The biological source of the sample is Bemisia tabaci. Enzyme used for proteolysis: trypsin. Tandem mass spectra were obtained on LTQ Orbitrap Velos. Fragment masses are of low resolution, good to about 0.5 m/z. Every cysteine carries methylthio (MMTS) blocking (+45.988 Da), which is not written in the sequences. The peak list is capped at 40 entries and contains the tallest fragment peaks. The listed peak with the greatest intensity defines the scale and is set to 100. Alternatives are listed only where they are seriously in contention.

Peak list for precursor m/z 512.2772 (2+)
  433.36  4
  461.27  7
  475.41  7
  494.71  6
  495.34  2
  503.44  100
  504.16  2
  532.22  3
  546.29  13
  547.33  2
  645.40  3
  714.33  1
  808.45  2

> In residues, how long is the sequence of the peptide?
Peptide length = 9 residues.

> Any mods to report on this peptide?
None to report.

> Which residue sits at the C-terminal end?
Lysine [K].

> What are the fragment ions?
  475.41 y4
  546.29 y5
  645.40 y6
  808.45 y7
  461.27 b4-NH3
  532.22 b5-NH3
  503.44 p-H2O++
  547.33 y5 13C

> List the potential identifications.
1. QSYVATVQK (99%)

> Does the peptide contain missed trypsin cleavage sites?
Missed sites: 0.